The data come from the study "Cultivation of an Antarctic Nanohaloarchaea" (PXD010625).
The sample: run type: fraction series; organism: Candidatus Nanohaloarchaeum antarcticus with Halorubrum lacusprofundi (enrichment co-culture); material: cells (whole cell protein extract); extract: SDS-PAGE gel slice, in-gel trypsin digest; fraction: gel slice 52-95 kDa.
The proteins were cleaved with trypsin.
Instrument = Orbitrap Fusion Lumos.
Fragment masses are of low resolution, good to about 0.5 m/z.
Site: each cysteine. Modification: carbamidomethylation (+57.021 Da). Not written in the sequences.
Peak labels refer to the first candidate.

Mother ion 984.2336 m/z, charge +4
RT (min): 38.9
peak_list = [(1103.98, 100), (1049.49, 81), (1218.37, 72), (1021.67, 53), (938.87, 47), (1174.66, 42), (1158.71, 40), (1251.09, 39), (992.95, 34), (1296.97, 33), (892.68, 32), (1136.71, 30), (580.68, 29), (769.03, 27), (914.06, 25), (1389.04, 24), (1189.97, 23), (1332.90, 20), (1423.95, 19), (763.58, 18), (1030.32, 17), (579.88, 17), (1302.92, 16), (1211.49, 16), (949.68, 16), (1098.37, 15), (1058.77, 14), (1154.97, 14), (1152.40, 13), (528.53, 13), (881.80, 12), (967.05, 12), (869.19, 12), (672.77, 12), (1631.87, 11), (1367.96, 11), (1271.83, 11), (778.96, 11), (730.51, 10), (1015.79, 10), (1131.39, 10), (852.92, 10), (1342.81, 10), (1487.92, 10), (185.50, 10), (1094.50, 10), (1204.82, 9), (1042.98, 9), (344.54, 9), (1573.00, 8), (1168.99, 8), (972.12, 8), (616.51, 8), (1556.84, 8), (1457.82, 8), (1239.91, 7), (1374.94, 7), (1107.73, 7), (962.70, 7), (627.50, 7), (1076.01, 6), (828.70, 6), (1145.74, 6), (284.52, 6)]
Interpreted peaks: 616.51 [y6+]; 763.58 [y7+]; 892.68 [y8+]; 1021.67 [y9+]; 1158.71 [y10+]; 579.88 [y10++]; 1271.83 [y11+]; 1342.81 [y12+]; 1457.82 [y13+]; 1556.84 [y14+]; 778.96 [y14++]; 1094.50 [y20++]; 730.51 [y20+++]; 1152.40 [y21++]; 869.19 [y24+++]; 1423.95 [y26++]; 949.68 [y26+++]; 1487.92 [y27++]; 1030.32 [y28+++]; 1573.00 [y29++]; 1136.71 [y31+++]; 1174.66 [y32+++]; 1251.09 [y34+++]; 185.50 [b2+]; 284.52 [b3+]; 528.53 [b5+]; 627.50 [b6+]; 1631.87 [b15+]; 1058.77 [b20++]; 1189.97 [b22++]; 1296.97 [b24++]; 1389.04 [b26++]; 972.12 [b27+++ or y18-H2O++]; 1302.92 [y24++ or a12+]
Top hit: ALVEDVYGLKLEGEDDRAAAFDVDALHEEFAAIGER, 0.99
Modifications: none; Error: -0.4 ppm; Intensity explained: 49%; Bond coverage: 22 of 35; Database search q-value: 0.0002